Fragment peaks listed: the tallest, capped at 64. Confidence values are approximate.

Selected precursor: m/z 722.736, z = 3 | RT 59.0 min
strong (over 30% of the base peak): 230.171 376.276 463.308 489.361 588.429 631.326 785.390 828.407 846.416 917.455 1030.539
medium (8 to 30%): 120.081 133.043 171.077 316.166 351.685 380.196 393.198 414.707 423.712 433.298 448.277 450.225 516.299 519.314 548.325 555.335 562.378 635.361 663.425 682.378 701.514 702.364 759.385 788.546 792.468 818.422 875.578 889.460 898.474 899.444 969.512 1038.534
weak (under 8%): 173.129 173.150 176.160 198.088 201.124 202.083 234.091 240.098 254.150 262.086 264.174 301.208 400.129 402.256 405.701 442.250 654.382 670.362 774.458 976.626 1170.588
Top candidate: [+229.1629]-ATNDAGSALC[+57.0215]TSSIVIK[+229.1629] [99%]
PTMs: a TMT 6/10/11-plex tag on the N-terminus, carbamidomethylation on C10 and a TMT 6/10/11-plex tag on K17
Matched intensity: 59%
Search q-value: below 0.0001
Source protein: Titin (Ttn, A2ASS6)
Protein's organism: Mus musculus
Order not shown by the fragments: none
Labelled peaks:
- 376.276: y1
- 489.361: y2
- 588.429: y3
- 701.514: y4
- 788.546: y5
- 875.578: y6
- 976.626: y7
- 301.208: b1
- 402.256: b2
- 516.299: b3
- 631.326: b4
- 702.364: b5
- 759.385: b6
- 846.416: b7
- 917.455: b8
- 1030.539: b9
- 828.407: b7-H2O
- 899.444: b8-H2O
- 818.422: a7
- 889.460: a8
- 173.129: int. SI-CO
- 201.124: int. SI
- 234.091: int. C[+57.0215]T-CO
- 262.086: int. C[+57.0215]T
- 133.043: imm. C(cam)
- 230.171: cleaved tag

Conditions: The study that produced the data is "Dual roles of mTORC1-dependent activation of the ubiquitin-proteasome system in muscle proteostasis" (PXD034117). Sample: Mus musculus. Conditions of this sample: material: skeletal muscle. Cleaved with trypsin. The data come from Q Exactive HF.